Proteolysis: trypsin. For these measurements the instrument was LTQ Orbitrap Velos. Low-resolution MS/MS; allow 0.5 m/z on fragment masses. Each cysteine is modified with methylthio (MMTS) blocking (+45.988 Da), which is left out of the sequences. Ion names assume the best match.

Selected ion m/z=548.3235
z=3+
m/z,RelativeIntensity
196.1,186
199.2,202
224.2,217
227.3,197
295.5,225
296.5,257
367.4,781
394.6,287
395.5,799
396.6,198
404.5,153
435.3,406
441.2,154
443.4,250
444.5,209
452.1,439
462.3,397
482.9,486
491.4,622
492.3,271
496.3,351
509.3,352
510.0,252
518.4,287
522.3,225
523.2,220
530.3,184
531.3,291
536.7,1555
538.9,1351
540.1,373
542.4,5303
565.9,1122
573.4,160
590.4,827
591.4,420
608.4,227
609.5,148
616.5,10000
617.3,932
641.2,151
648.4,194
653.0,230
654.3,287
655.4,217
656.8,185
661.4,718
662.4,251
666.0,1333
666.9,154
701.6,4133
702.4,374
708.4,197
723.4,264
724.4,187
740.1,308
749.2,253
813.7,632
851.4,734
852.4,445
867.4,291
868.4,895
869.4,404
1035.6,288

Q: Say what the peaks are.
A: [(491.4, "y4"), (590.4, "y5 +V"), (661.4, "y6 +A"), (452.1, "y8 2+ +QL"), (509.3, "y9 2+ +D"), (565.9, "y10 2+ +L"), (616.5, "y11 2+ +T"), (666.0, "y12 2+ +V"), (701.6, "y13 2+ +A"), (435.3, "b8 2+"), (224.2, "b2-H2O"), (496.3, "b5-NH3"), (723.4, "b7-H2O"), (851.4, "b8-H2O"), (1035.6, "b10-H2O"), (542.4, "precursor-H2O 3+"), (492.3, "y4 iso1"), (591.4, "y5 iso1"), (662.4, "y6 iso1"), (852.4, "b8-H2O iso1")]

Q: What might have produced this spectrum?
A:
  QLAVTLDQLAVSTRK 0.99

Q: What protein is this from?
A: Myosin tail domain-containing protein (BEMITA_LOCUS10627, A0A9P0ADE7), residues 343 to 357.